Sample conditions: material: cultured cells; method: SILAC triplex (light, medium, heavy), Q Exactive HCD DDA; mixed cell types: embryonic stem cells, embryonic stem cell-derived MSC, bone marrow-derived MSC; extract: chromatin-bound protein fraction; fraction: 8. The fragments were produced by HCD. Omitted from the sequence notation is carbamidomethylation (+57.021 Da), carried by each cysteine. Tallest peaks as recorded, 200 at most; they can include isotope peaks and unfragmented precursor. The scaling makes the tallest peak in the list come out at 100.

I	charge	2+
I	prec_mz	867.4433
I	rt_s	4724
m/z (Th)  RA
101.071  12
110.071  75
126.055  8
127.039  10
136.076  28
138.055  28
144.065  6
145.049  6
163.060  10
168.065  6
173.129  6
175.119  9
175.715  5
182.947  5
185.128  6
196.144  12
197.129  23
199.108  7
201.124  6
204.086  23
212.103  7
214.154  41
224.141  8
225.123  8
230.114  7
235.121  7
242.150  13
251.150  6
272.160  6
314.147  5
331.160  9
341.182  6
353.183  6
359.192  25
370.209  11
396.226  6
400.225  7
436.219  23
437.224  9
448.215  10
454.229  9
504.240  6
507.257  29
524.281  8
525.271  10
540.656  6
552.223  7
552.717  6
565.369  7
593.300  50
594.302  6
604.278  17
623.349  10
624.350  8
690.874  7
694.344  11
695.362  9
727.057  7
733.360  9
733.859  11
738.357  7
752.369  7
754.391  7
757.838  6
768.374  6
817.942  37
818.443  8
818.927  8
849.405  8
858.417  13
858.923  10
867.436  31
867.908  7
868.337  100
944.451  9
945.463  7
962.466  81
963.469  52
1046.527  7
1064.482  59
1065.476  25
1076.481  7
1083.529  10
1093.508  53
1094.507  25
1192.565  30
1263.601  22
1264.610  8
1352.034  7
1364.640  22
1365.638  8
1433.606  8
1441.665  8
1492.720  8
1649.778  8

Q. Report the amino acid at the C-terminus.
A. A = alanine.

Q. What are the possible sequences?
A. QIQTAVMPNGTPHPTAA (highly likely)

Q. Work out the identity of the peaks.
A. a1 = 101.07, H immonium = 110.07, internal-TP = 199.11, internal-PN = 212.10, a2 = 214.15, b2-H2O = 224.14, b2-NH3 = 225.12, internal-QT = 230.11, internal-PH = 235.12, b2 = 242.15, internal-TAV = 272.16, y4-H2O = 341.18, b3-NH3 = 353.18, y4 = 359.19, b3 = 370.21, b4-NH3 = 454.23, b5-H2O = 524.28, b5-NH3 = 525.27, y6 = 593.30, y6 13C = 594.30, b6-H2O = 623.35, b6-H2O 13C = 624.35, y7 = 694.34, y8-H2O = 733.36, y15-NH3++ = 738.36, b7-H2O = 754.39, precursor-H2O++ = 858.42, precursor-H2O++ 13C = 858.92, precursor++ = 867.44, y10-H2O = 944.45, y10 = 962.47, y10 13C = 963.47, y11-NH3 = 1076.48, y11 = 1093.51, y11 13C = 1094.51, y12 = 1192.57, y13 = 1263.60, y13 13C = 1264.61, y14 = 1364.64, y14 13C = 1365.64, y15 = 1492.72

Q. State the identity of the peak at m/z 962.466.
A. m/z 962.466: y10, the last 10 residues (PNGTPHPTAA), charge 1+.

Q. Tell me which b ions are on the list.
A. b2 and b3.

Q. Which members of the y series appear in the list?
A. y4, y6, y7, y10, y11, y12, y13, y14 and y15.